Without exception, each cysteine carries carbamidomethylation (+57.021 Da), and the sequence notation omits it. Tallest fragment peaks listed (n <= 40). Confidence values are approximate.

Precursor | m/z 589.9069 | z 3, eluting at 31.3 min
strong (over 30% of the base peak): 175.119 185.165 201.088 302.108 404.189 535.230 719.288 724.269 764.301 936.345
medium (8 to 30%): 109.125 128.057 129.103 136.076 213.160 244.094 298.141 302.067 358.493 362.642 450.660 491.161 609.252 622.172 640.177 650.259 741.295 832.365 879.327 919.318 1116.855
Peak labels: 175.119 -> y1, 404.189 -> y3, 535.230 -> y4, 650.259 -> y5, 719.288 -> b7, 764.301 -> y6, 832.365 -> b8, 879.327 -> y7, 919.318 -> y8-NH3, 936.345 -> y8
Candidate: DKGDSSEIGDNDMNDR (confident)
Formula: C66H106N22O33S
Mass error: -1.4 ppm
Bonds covered: 8 of 15
Residues the ladder does not order: D1-E7, N14-D15

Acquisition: Material from Arabidopsis thaliana was analysed. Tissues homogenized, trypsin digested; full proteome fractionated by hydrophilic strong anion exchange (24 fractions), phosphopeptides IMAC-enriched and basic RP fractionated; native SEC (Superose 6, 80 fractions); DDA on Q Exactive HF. The protease here was trypsin. Peptides were fragmented with HCD and the spectra were recorded on Q Exactive HF.